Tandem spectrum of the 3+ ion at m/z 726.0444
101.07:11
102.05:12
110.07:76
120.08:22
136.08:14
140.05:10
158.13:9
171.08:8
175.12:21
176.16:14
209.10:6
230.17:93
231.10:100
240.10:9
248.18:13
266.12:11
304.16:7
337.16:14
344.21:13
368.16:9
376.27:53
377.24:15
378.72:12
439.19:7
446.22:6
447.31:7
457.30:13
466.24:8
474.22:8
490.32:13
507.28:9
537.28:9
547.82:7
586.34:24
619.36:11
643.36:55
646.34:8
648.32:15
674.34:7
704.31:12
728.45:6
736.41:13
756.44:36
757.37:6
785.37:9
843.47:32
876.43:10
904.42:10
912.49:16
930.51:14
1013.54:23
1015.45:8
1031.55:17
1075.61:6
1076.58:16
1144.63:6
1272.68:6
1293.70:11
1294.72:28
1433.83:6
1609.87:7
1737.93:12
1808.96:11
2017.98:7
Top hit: [+229.1629]-NLEGLSSTIQSLHQAHPD
Conf.: almost certain, 99%
Chemical formula: C90[13C]4H151N26[15N]O32
Error: -0.4 ppm
Explained intensity: 62%
Bonds covered: 15 of 17
Protein: Coiled-coil domain-containing protein 28B (NEMVEDRAFT_v1g112493, A7SBS7)
Protein positions: 83-100
Organism: Nematostella vectensis
Peak labels: 101.07 = immonium Q, 102.05 = immonium E, 110.07 = immonium H, 209.10 = int AH, 230.17 = tag ion, 231.10 = y2, 266.12 = int HQ, 337.16 = int HQA, 344.21 = b1, 368.16 = y3, 439.19 = y4, 457.30 = b2, 466.24 = int QSLH, 474.22 = int HQAH, 586.34 = b3, 643.36 = b4, 704.31 = y6, 728.45 = a5, 756.44 = b5, 843.47 = b6, 904.42 = y8, 912.49 = b7-18, 930.51 = b7, 1013.54 = b8-18, 1015.45 = y9-17, 1031.55 = b8, 1144.63 = b9, 1272.68 = b10, 1609.87 = b13, 1737.93 = b14, 1808.96 = b15

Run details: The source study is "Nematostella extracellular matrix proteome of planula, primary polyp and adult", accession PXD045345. The specimen is from Nematostella vectensis. The sample: material: decellularized mesoglea (extracellular matrix). Digestion: trypsin. Mass spectrometer: Q Exactive.